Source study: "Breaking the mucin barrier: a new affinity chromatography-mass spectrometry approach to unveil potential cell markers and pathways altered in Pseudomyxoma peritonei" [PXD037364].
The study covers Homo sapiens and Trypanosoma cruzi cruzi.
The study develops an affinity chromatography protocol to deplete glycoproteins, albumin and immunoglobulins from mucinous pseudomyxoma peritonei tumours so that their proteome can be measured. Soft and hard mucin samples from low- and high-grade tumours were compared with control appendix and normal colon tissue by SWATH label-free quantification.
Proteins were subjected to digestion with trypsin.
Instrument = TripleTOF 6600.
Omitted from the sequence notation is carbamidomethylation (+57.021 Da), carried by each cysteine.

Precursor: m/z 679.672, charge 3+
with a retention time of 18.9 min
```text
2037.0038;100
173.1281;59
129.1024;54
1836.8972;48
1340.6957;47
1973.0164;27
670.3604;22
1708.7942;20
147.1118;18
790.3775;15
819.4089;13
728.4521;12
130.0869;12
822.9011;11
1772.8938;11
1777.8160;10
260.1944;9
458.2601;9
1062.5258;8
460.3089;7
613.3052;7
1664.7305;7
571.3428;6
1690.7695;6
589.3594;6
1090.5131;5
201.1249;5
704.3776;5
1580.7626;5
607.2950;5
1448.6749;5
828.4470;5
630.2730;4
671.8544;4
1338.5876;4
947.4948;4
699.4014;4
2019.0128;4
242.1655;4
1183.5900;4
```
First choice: SLKELQEM[+15.9949]DKDDESLIK, probability 99%
Molecular formula: C85H145N21O34S
Theoretical neutral mass: 2035.9984 Da
Explained intensity: 74%
Protein match: Rho GDP-dissociation inhibitor 2 (ARHGDIB, P52566)
Position in protein: 31-47
Species: Homo sapiens
Measured neutral mass: 2035.994 Da
Order taken from the database: S1-L2
Fragment annotation: 147.1118 -> y(1) +K; 260.1944 -> y(2) +I; 460.3089 -> y(4) +SL; 589.3594 -> y(5) +E; 704.3776 -> y(6) +D; 819.4089 -> y(7) +D; 947.4948 -> y(8) +K; 1062.5258 -> y(9) +D; 1338.5876 -> y(11) +EM[+15.9949]; 790.3775 -> y(13)^2+ +LQ; 1708.7942 -> y(14) +E; 1836.8972 -> y(15) +K; 201.1249 -> b(2) +SL; 458.2601 -> b(4) +KE; 571.3428 -> b(5) +L; 699.4014 -> b(6) +Q; 828.4470 -> b(7) +E; 1090.5131 -> b(9) +M[+15.9949]D; 1448.6749 -> b(12) +KDD; 1664.7305 -> b(14) +ES; 1777.8160 -> b(15) +L; 129.1024 -> y(1)-18; 130.0869 -> y(1)-17; 1690.7695 -> y(14)-18; 1772.8938 -> y(15)-64; 173.1281 -> a(2); 2037.0038 -> prec